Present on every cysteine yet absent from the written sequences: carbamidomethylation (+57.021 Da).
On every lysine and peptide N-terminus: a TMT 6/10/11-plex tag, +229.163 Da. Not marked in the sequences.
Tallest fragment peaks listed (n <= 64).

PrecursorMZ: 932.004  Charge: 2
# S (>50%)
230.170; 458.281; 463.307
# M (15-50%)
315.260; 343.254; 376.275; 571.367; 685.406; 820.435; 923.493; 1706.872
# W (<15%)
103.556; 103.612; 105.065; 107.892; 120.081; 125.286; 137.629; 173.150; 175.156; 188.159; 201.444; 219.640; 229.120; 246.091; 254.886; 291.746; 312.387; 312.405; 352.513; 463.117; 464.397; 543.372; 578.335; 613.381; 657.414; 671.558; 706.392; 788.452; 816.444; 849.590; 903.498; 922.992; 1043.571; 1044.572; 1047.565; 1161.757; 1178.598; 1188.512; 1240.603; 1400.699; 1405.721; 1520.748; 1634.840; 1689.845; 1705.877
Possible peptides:
- IDLNMNINQDSK: 99%
PTMs: only the fixed ones | Theoretical neutral mass: 1861.9973 Da | Matched intensity: 79% | Bonds covered: 10 of 11 | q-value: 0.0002 | Precursor neutral mass: 1861.993 Da | Order not shown by the fragments: N6-I7
Interpreted peaks:
230.170	intact tag
246.091	NM internal
315.260	a(1)
343.254	b(1)
376.275	y(1)
458.281	b(2)
463.307	y(2)
543.372	a(3)
571.367	b(3)
578.335	y(3)
657.414	a(4)
685.406	b(4)
706.392	y(4)
788.452	a(5)
816.444	b(5)
820.435	y(5)
922.992	precursor-H2O++
923.493	precursor-NH3++
1043.571	b(7)
1047.565	y(7)
1178.598	y(8)
1400.699	b(10)
1405.721	y(10)
1520.748	y(11)

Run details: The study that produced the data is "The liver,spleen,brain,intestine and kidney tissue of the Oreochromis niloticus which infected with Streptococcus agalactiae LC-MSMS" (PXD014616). The sample is from Oreochromis niloticus niloticus. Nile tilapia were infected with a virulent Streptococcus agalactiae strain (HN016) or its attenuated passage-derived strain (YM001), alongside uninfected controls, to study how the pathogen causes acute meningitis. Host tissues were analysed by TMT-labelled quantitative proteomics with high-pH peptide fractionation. The sample: fraction: 10. Enzyme: trypsin. The mass spectrometer used was Q Exactive, with HCD as the fragmentation method.